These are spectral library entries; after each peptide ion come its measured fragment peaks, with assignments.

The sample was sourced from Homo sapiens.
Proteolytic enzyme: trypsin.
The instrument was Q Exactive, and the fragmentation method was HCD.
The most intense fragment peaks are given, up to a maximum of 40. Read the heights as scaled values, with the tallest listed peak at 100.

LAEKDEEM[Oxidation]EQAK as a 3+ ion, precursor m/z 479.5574
```text
102.0551  8 "imm E"
110.0712  22
129.1020  100 "y1-H2O"
130.0860  22 "y1-NH3"
147.1125  32 "y1"
157.1332  41 "a2"
173.0918  12 "internal-AE-CO"
175.1187  7
183.1492  9
185.1283  17 "b2"
200.1392  6 "y2-H2O"
201.0865  9 "internal-AE"
218.1495  32 "y2"
240.1337  23
244.1649  10
251.1499  10
329.1809  9 "y3-NH3"
355.1606  7
423.2158  7
444.2076  10 "internal-AEKD"
447.2516  7
475.2500  9 "y4"
530.2499  13 "y9-CH4SO^2"
562.2491  30 "y9^2"
585.7633  11
594.7722  7 "y10-CH4SO^2"
617.7651  18 "y10-H2O^2"
622.2829  13 "y5"
626.7684  12 "y10^2"
630.2887  22 "y11-CH4SO^2"
646.3354  8
662.2885  36 "y11^2"
687.3292  7 "y6-CH4SO"
751.3274  8 "y6"
816.3705  7 "y7-CH4SO"
880.3698  12 "y7"
931.3973  31 "y8-CH4SO"
977.3839  7 "y8-H2O"
995.3960  37 "y8"
1123.4897  7 "y9"
```
Reliability: near certain, 99%

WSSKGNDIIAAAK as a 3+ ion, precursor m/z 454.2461
```text
102.0552  26
110.0714  28
129.1021  100 "y1-H2O"
130.0649  24
130.0861  42 "y1-NH3"
132.0806  44
136.0754  53
143.1176  29
147.1125  66 "y1"
156.0763  39
159.0914  93 "imm W"
170.0598  84
175.1187  27
185.1646  60
197.1282  30
203.1022  19
218.1496  41 "y2"
226.1180  22
256.1652  18 "internal-IAA"
289.1864  32 "y3"
312.1769  28
347.6789  82
355.1599  23
360.2233  64 "y4"
367.1970  32
441.2191  18
445.2415  37
473.3073  59 "y5"
480.2814  32
500.7909  18 "y10^2"
565.2720  37
587.8227  20 "y12^2"
604.2822  29
650.3606  19
666.3436  42
694.3502  42
733.3240  25
758.3063  36 "b7-NH3"
775.3353  18 "b7"
872.4797  39 "y9"
```
Reliability: near certain, 99%